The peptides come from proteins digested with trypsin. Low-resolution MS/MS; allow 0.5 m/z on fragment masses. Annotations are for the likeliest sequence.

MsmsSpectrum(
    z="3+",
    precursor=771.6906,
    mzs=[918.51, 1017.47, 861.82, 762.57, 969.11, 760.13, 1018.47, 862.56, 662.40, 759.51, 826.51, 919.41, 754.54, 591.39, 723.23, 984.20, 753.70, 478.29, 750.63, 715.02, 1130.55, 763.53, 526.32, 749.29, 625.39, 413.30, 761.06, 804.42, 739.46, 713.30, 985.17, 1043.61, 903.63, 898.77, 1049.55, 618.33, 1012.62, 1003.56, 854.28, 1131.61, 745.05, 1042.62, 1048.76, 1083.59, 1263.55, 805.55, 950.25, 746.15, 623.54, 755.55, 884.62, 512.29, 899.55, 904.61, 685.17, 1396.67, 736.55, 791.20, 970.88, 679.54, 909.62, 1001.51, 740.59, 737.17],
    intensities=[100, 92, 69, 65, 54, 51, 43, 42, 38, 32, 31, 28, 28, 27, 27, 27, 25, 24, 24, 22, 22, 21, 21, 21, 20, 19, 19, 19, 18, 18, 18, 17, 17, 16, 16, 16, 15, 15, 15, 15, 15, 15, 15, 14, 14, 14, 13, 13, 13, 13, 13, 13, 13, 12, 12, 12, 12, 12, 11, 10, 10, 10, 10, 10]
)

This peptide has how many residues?
Residues: 20.

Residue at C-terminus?
R (arginine).

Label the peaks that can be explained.
478.29 is y4; 591.39 is y5; 662.40 is y6; 623.54 is y16^3; 1043.61 is y18^2; 804.42 is b7; 713.30 is b12^2; 826.51 is b14^2; 861.82 is b15^2; 918.51 is b16^2; 969.11 is b17^2; 1012.62 is b18^2; 909.62 is b16-H2O^2; 1003.56 is b18-H2O^2

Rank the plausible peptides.
NLSMKDDDETEM[Oxidation]IIALTSDR
Probability correct: 95%
Could also be: NLSM[Oxidation]KDDDETEMIIALTSDR (5%)
The fragments leave the site open.

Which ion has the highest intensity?
You are looking at b16^2 at m/z 918.51, which corresponds to the first 16 residues (NLSMKDDDETEMIIAL), charge 2+.

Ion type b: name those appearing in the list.
b7, b12, b14, b15, b16, b17 and b18.

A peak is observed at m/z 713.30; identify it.
m/z 713.30: b12^2, the first 12 residues (NLSMKDDDETEM), charge 2+.

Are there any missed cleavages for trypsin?
Yes, 1; the enzyme did not cut after K5.